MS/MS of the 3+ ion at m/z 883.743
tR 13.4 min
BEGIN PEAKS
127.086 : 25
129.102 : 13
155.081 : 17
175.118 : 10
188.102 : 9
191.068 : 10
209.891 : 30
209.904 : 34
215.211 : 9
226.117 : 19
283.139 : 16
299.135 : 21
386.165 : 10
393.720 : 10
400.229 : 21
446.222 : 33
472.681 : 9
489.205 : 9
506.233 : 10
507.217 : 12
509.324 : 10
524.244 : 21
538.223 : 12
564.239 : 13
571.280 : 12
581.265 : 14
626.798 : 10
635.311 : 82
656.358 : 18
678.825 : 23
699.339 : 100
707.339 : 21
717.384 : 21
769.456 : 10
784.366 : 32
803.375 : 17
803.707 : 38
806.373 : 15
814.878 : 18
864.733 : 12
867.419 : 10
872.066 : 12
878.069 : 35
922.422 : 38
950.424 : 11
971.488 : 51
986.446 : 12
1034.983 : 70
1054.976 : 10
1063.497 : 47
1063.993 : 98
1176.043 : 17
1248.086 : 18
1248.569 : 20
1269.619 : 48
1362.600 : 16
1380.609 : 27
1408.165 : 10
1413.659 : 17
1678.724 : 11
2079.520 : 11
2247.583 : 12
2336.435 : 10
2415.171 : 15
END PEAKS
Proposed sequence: GPAGP[Oxidation]QGPQGSAGSAGSP[Oxidation]GQSGKP[Oxidation]GEAGPR [likely]
Ions assigned:
mz,ion
127.09,a2+
155.08,b2+
175.12,y1+
226.12,b3+
283.14,b4+
299.14,int GP[Oxidation]Q
386.17,int SP[Oxidation]GQ
400.23,y4+
506.23,b6-H2O+
507.22,b6-NH3+
524.24,b6+
564.24,b7-NH3+
571.28,int P[Oxidation]GQSGK
581.27,b7+
626.80,y13-NH3++
635.31,y13++
678.83,y14++
699.34,y7+
707.34,y15++
806.37,b9+
814.88,y18++
864.73,y29+++
867.42,y9-NH3+
878.07,prec-NH3+++
922.42,y21++
950.42,b11+
971.49,y10+
986.45,y22++
1034.98,y23++
1054.98,y24-NH3++
1063.50,y24++
1063.99,y24++ 13C
1248.09,y28++
1269.62,y13+
1362.60,b17-H2O+
1380.61,b17+
1413.66,y15+
1678.72,b20+

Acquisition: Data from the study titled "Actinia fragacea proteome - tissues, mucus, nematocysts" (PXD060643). Species sampled: Actinia fragacea. The sample: extract: SDT buffer protein extract, trypsin digest. For digestion, trypsin was used. Mass spectrometer: Q Exactive HF.